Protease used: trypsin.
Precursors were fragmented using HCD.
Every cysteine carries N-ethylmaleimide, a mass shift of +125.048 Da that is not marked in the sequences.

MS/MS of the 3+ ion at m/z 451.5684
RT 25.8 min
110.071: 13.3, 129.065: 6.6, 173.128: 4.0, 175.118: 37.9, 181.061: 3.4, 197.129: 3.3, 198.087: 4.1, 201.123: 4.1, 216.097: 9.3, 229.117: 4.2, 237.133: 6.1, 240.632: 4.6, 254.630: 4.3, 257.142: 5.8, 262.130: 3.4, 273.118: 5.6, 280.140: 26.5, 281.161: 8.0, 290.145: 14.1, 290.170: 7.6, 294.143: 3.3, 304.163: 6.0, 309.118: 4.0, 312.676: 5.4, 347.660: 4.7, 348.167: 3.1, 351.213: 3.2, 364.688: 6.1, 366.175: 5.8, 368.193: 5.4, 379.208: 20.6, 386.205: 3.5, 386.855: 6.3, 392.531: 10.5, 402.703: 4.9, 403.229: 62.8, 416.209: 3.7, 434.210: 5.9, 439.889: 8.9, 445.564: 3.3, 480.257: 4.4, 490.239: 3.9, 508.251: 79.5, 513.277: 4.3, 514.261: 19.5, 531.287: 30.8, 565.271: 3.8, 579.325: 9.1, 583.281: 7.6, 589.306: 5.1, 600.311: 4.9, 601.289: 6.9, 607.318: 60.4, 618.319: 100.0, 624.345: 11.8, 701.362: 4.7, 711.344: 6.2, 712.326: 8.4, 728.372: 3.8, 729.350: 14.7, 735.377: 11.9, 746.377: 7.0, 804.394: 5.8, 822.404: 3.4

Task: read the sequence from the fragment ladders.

A neutral mass of 1351.683 Da follows from the precursor at m/z 451.5684 with charge 3+.

y fragments, read from the C-terminus, starting with one water and one proton (19.018):
y1 175.118: +156.100 = R
y2 290.145: +115.027 = D
y3 403.229: +113.084 = L/I
y4 531.287: +128.058 = Q
y5 618.319: +87.032 = S
y6 746.377: +128.058 = Q
Gap between the last y ion and the whole peptide (MH+): 606.31 = residues left unassigned

b ladder from the N-terminus, baseline proton = 1.007:
b 280.140: +279.133 = residues left unassigned
b 379.208: +99.068 = V
b 508.251: +129.043 = E
b 607.318: +99.067 = V
b 735.377: +128.059 = Q
b 822.404: +87.027 = S

What the steps support is <gap 279.133>VEVQSQLDR; they leave the rest open. I and L are not distinguished.

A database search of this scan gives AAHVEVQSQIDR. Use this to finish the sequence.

279.133 Da is AAH, whose residues add up to 279.133.
Calculated mass 1351.684 Da; observed 1351.683 Da.

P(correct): 99%
Fragment assignments:
110.071  imm H
175.118  y1
198.087  QS-H2O internal
201.123  VE-CO internal
216.097  QS internal
229.117  VE internal
237.133  HV internal
254.630  b5++
257.142  y4-H2O++
262.130  b3-H2O
273.118  y2-NH3
280.140  b3
290.145  y2
304.163  b6++
348.167  HVE-H2O internal
351.213  a4
364.688  y6-H2O++
366.175  HVE internal
368.193  b7++
379.208  b4
386.205  y3-NH3
402.703  b8-H2O++
403.229  y3
445.564  prec-H2O+++
480.257  a5
490.239  b5-H2O
508.251  b5
513.277  y4-H2O
514.261  y4-NH3
531.287  y4
579.325  a6
589.306  b6-H2O
600.311  y5-H2O
601.289  y5-NH3
607.318  b6
618.319  y5
728.372  y6-H2O
729.350  y6-NH3
735.377  b7
746.377  y6
804.394  b8-H2O
822.404  b8